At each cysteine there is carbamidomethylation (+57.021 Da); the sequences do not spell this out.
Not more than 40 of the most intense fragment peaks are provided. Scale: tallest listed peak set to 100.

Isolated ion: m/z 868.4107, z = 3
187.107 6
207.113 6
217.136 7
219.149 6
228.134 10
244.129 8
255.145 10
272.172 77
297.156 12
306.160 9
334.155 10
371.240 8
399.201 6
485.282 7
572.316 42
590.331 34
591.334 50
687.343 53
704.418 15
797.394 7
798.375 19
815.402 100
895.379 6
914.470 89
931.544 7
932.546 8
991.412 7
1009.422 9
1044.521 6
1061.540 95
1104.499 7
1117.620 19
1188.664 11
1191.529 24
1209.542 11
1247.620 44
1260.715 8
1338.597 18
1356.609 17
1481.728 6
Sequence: SVGYSGQTDGGISFWFVQDSNVPR
Probability correct: 99%
Molecular formula: C116H167N31O38; Calculated monoisotopic mass: 2602.2088 Da; Precursor error: +0.6 ppm; Bonds covered: 15 of 23; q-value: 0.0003; Organism: Saccharomyces cerevisiae; Precursor neutral mass: 2602.210 Da
Identified fragments: 272.172 (y_2 +PR); 371.240 (y_3 +V); 485.282 (y_4 +N); 572.316 (y_5 +S); 687.343 (y_6 +D); 815.402 (y_7 +Q); 914.470 (y_8 +V); 1061.540 (y_9 +F); 1247.620 (y_10 +W); 1481.728 (y_12 +SF); 187.107 (b_2 +SV); 244.129 (b_3 +G); 895.379 (b_9); 1009.422 (b_11 +GG); 1209.542 (b_13 +IS); 1356.609 (b_14 +F); 255.145 (y_2-NH3); 797.394 (y_7-H2O); 798.375 (y_7-NH3); 399.201 (y_7-H2O++); 1044.521 (y_9-NH3); 991.412 (b_11-H2O); 1104.499 (b_12-H2O); 1191.529 (b_13-H2O); 1338.597 (b_14-H2O); 228.134 (internal VQ); 306.160 (internal FW-CO); 334.155 (internal FW)

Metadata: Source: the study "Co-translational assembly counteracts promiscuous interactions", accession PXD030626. The sample was obtained from Saccharomyces cerevisiae. Recorded for this sample: material: affinity pull-down eluate. Proteolysis was carried out with trypsin. MS instrument: Orbitrap Fusion Lumos. Fragment peaks have been charge-reduced to 1+ wherever their charge could be determined.